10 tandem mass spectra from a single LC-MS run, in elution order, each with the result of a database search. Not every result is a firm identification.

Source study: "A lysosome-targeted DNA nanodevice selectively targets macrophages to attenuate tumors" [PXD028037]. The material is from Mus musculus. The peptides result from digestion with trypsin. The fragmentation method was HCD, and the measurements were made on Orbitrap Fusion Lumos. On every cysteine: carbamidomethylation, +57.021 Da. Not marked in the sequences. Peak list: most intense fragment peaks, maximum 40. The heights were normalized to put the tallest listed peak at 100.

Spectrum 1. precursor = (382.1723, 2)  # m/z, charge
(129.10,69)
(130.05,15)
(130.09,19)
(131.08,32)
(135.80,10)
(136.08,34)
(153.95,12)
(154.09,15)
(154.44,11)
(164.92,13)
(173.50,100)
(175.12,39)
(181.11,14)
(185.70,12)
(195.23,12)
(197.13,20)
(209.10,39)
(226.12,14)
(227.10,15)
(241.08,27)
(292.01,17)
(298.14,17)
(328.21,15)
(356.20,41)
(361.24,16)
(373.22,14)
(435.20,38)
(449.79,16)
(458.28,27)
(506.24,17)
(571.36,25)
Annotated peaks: none
Peptide: unknown

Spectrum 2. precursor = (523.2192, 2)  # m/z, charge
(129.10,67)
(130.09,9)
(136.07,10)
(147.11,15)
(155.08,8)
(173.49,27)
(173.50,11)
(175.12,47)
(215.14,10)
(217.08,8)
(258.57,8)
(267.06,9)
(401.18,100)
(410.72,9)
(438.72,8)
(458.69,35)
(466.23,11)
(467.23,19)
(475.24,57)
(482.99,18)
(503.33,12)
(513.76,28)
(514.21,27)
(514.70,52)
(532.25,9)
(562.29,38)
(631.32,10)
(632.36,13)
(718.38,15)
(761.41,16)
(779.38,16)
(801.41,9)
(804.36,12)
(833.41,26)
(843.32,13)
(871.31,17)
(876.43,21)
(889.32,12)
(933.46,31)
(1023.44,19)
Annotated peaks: none
Peptide: not identified

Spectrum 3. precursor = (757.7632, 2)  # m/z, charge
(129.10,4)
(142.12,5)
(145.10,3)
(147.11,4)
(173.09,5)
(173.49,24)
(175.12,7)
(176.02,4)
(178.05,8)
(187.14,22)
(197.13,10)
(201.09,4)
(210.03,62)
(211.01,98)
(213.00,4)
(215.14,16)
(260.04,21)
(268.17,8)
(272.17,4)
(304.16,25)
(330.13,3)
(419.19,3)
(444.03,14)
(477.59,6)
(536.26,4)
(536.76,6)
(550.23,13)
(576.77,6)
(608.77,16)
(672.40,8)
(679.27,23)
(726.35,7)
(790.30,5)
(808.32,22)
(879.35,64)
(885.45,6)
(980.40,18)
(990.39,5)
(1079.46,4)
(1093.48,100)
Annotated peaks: none
Peptide: unknown

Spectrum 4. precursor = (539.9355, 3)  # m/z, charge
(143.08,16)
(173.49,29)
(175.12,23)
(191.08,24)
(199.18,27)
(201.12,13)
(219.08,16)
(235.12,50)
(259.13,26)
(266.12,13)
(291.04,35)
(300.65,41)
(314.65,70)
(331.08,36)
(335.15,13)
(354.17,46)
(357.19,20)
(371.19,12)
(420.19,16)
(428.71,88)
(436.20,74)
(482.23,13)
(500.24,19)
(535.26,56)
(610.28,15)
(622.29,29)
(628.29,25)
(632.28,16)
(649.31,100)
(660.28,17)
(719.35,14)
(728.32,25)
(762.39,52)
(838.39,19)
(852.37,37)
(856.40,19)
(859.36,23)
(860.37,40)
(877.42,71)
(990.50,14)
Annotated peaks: none
Peptide: none found

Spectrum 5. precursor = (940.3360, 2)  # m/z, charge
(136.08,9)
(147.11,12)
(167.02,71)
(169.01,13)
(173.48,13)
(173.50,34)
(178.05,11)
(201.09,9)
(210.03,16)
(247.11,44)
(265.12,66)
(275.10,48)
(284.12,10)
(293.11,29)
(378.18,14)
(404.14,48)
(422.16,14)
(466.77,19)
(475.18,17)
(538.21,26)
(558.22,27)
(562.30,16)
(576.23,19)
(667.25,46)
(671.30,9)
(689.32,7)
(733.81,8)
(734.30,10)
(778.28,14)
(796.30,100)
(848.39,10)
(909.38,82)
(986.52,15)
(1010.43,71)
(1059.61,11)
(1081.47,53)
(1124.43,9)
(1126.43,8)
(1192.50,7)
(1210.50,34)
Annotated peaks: none
Peptide: unknown

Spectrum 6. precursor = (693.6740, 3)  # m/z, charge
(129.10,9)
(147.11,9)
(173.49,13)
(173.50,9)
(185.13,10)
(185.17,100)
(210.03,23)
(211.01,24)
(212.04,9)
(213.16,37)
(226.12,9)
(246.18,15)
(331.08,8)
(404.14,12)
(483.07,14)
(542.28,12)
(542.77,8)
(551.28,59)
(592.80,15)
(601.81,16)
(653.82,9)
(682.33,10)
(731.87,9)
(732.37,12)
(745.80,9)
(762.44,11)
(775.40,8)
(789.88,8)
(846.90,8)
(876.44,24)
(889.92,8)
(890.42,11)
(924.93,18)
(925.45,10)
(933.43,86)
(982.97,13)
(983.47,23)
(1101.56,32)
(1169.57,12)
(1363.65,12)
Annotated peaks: none
Peptide: unknown

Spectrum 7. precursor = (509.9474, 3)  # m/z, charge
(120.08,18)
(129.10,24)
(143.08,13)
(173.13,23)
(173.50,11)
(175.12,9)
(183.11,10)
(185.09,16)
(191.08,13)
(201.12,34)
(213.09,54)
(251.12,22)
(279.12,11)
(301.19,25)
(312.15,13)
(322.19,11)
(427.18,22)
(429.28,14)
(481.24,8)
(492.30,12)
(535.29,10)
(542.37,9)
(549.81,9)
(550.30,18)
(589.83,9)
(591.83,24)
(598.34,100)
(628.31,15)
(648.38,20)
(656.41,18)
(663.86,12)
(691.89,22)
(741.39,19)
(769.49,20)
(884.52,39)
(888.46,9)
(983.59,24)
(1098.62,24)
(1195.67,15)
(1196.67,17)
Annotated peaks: none
Peptide: unassigned

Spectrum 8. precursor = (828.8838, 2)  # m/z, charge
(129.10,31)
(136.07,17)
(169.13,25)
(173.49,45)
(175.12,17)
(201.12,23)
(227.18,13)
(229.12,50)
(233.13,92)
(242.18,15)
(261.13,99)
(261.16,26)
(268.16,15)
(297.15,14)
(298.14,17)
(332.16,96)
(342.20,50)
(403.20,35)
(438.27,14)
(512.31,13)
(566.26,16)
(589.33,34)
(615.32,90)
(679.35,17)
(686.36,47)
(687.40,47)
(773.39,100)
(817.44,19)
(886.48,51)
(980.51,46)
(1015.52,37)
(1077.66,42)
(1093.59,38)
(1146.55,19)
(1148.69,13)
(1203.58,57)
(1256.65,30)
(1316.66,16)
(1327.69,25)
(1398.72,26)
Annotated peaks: none
Peptide: unidentified

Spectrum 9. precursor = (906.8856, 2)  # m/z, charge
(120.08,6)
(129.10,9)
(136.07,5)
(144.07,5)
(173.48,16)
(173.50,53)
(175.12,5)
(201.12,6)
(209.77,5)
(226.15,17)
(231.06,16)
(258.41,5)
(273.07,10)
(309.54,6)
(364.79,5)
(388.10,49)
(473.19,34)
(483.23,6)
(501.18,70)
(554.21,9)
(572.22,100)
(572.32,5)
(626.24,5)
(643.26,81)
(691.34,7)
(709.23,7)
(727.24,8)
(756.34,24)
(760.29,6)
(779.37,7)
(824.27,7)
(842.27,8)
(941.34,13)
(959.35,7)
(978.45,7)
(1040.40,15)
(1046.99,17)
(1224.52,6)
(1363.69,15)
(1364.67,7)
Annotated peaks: none
Peptide: unassigned

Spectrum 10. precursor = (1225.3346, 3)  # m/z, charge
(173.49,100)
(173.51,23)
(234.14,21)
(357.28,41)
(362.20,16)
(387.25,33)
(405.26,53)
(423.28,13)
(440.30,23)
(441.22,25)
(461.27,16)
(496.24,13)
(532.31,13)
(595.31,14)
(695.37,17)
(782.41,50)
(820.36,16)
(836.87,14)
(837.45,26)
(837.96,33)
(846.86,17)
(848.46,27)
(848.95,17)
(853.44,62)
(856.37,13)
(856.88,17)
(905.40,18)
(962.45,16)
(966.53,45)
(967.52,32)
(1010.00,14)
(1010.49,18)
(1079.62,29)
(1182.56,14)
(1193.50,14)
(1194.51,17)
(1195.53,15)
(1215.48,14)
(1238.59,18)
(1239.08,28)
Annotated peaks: none
Peptide: not identified